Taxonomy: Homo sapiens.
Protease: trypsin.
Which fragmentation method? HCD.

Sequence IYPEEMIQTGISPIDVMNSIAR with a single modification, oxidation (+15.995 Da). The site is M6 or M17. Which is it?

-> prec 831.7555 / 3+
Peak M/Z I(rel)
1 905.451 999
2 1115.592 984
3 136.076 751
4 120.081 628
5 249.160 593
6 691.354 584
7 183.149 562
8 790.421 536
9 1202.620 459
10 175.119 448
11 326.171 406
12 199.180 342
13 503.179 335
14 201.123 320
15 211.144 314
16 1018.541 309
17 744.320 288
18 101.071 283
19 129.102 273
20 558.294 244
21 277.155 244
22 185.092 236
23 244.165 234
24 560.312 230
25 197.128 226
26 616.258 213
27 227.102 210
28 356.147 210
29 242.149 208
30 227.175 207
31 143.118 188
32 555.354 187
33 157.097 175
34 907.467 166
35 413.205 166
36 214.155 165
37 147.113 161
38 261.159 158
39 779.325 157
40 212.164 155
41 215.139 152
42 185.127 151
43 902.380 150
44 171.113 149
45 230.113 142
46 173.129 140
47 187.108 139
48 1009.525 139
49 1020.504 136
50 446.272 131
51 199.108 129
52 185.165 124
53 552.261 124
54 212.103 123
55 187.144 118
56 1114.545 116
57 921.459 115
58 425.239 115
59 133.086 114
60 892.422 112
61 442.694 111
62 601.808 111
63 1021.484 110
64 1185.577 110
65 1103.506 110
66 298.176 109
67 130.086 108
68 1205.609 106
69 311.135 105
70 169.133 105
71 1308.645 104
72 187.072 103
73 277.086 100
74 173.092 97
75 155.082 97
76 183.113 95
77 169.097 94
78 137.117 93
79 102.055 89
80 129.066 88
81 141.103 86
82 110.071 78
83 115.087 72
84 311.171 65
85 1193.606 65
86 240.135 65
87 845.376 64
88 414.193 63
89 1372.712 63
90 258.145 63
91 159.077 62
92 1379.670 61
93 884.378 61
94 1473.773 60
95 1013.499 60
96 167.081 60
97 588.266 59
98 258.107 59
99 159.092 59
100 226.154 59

It sits on M6: IYPEEM[Oxidation]IQTGISPIDVMNSIAR. The modification must be on M6, not on M17, to fit y6+ at 691.354, y8+ at 905.451 and y10+ at 1115.592.

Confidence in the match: very high, 99%
Assignments: 101.071 imm(Q), 102.055 imm(E), 136.076 imm(Y), 175.119 y1+, 240.135 GIS-H2O internal, 249.160 a2+, 258.145 GIS internal, 277.155 b2+, 298.176 ISP internal, 326.171 PID internal, 356.147 PEE internal, 413.205 SPID internal, 425.239 PIDV internal, 446.272 y4+, 503.179 PEEM[Oxidation] internal, 558.294 y10++, 560.312 y5+, 601.808 y11++, 691.354 y6+, 744.320 PEEM[Oxidation]IQ internal, 779.325 b6+, 790.421 y7+, 892.422 b7+, 905.451 y8+, 1018.541 y9+, 1103.506 b9-H2O+, 1114.545 b10-CH4SO+, 1115.592 y10+, 1185.577 y11-NH3+, 1202.620 y11+, 1372.712 y13+, 1473.773 y14+